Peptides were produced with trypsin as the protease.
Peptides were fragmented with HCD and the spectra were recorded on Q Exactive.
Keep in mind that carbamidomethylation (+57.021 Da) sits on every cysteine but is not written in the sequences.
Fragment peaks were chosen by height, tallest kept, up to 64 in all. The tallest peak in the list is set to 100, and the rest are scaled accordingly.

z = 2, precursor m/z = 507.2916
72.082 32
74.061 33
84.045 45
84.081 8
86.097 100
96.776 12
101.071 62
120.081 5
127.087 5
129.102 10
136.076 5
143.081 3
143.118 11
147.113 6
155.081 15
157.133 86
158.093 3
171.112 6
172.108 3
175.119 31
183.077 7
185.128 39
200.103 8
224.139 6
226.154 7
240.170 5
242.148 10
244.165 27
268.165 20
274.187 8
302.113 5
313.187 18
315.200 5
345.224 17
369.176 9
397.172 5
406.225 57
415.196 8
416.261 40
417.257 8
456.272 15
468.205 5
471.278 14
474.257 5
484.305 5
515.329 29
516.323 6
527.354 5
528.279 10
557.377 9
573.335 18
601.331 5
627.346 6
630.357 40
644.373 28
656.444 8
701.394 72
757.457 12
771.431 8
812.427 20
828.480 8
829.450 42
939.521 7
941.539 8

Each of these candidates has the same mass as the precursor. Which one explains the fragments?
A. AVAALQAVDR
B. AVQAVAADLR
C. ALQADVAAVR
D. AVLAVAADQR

Which one? C, ALQADVAAVR.

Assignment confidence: 0.99
Fragment ions: {"72.082": "imm(V)", "84.045": "imm(Q-NH3)", "86.097": "imm(L/I)", "101.071": "imm(Q)", "143.081": "int(AA)", "143.118": "int(VA-CO)", "157.133": "a2", "158.093": "y1-NH3", "171.112": "int(VA)", "172.108": "int(QA-CO)", "175.119": "y1", "185.128": "b2", "200.103": "int(QA)", "242.148": "int(LQ)", "274.187": "y2", "313.187": "b3", "345.224": "y3", "406.225": "y8-H2O^2+", "416.261": "y4", "515.329": "y5", "630.357": "y6", "701.394": "y7", "812.427": "y8-NH3", "829.450": "y8"}